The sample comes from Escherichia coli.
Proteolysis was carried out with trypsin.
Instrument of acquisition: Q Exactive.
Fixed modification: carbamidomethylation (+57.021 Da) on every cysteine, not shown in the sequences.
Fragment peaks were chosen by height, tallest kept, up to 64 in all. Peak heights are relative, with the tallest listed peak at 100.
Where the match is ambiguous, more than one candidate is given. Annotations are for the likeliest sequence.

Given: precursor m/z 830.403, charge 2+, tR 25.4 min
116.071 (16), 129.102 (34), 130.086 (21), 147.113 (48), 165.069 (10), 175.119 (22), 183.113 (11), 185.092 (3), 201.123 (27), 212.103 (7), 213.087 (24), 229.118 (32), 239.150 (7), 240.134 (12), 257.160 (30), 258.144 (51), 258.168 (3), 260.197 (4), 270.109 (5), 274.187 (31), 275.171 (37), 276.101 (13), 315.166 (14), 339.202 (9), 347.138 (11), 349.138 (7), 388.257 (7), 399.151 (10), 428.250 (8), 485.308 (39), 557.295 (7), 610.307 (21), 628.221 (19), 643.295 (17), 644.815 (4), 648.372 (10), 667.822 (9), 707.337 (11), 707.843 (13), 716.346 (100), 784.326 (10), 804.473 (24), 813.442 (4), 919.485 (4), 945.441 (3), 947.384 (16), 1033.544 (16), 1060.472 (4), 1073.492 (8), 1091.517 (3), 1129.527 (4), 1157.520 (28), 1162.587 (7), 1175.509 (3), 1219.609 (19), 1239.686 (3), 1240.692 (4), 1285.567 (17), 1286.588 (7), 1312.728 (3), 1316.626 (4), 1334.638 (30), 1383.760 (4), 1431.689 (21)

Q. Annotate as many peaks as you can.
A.
  129.102 y1-H2O
  130.086 y1-NH3
  147.113 y1
  185.092 internal DP-CO
  201.123 a2
  213.087 internal DP
  229.118 b2
  257.160 y2-H2O
  258.144 y2-NH3
  270.109 internal PN[+0.9840]G
  275.171 y2
  339.202 internal PLQ
  388.257 y3
  399.151 internal PN[+0.9840]GE
  485.308 y4
  610.307 y10 2+
  628.221 internal PN[+0.9840]GEND
  648.372 y5
  667.822 y11 2+
  707.337 y12-H2O 2+
  707.843 y12-H2O 2+ iso1
  716.346 y12 2+
  804.473 y6
  1033.544 y8
  1162.587 y9
  1219.609 y10
  1316.626 y11-H2O
  1334.638 y11
  1431.689 y12

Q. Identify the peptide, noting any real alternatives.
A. IDPN[+0.9840]GENDRYPLQK
Assignment confidence: very strong